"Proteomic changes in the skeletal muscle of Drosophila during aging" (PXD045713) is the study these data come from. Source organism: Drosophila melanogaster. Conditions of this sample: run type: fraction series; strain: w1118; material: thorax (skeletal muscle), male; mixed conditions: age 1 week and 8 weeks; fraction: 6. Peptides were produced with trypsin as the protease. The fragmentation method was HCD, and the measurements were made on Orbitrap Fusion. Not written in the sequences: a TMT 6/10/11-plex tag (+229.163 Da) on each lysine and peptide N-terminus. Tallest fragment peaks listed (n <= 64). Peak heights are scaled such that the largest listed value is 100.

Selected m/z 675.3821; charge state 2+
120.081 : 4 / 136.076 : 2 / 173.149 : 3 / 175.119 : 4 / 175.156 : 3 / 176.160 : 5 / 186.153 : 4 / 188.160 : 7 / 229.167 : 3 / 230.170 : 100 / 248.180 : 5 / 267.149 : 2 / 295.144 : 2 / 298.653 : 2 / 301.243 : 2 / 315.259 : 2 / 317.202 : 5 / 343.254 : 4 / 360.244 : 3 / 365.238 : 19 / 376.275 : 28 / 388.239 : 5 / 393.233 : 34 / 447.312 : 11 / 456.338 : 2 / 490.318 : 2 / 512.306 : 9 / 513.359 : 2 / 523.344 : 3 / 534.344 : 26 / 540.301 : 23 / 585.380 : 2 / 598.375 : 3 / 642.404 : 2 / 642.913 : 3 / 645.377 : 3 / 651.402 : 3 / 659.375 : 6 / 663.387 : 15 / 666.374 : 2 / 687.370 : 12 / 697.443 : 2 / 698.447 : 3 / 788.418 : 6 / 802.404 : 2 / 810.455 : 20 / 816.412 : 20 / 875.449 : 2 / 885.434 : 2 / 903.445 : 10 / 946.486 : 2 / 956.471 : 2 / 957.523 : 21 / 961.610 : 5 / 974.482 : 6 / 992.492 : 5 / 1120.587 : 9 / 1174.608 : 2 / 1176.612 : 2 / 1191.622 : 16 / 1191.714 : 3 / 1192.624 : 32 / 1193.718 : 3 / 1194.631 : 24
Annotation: 230.170 tag ion, 393.233 b1+, 376.275 y1+, 534.344 y3+, 540.301 b2+, 957.523 y6+, 816.412 b4+, 810.455 y5+, 365.238 a1+, 663.387 y4+, 687.370 b3+, 447.312 y2+, 903.445 b5+, 512.306 a2+, 788.418 a4+, 659.375 a3+, 974.482 b6+, 120.081 imm(F), 645.377 y4-H2O+, 946.486 a6+, 875.449 a5+, 267.149 internal FF-CO, 136.076 imm(Y), 956.471 b6-H2O+, 885.434 b5-H2O+, 295.144 internal FF, 666.374 prec-H2O++
Rank 1: YFFESAK (confidence 0.99)
Chemical formula: C60[13C]8H98N10[15N]2O16
Mass error: +4.7 ppm
Intensity explained: 68%
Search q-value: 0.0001
Stretches of unproven order: none